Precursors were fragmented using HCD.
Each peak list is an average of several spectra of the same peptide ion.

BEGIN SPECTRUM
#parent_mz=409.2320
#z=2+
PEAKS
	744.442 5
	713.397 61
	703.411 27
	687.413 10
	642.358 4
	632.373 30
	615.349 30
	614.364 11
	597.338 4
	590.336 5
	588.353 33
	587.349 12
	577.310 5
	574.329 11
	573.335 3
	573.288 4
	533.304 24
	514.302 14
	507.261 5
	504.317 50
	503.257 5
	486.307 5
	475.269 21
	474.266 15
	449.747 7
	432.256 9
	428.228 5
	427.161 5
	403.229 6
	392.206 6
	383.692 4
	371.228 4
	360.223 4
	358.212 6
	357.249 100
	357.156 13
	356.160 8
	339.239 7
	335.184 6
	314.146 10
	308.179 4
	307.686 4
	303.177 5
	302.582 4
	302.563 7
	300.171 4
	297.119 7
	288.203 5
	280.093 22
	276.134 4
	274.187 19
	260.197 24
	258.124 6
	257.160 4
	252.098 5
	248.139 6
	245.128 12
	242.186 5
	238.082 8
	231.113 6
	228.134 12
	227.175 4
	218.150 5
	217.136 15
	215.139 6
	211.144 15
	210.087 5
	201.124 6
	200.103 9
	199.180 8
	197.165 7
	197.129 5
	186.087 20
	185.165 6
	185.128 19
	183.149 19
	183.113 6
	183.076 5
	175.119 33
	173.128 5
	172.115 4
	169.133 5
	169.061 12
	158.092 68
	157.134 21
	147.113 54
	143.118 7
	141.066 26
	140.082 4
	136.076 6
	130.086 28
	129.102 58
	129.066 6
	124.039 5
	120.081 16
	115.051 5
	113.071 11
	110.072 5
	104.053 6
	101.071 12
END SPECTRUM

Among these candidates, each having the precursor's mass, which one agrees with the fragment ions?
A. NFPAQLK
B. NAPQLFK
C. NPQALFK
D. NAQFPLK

NAQFPLK, choice D. Matching the b and y ions to the spectrum gives 3 for A, 4 for B, 2 for C and 8 for D.

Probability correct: 99%
Peaks accounted for:
147.113,y1
260.197,y2
357.249,y3
504.317,y4
632.373,y5
703.411,y6
186.087,b2
314.146,b3
129.102,y1-H2O
130.086,y1-NH3
242.186,y2-H2O
339.239,y3-H2O
486.307,y4-H2O
615.349,y5-NH3
308.179,y5-NH3++
169.061,b2-NH3
297.119,b3-NH3
158.092,a2
358.212,internal FPL
101.071,imm. Q
120.081,imm. F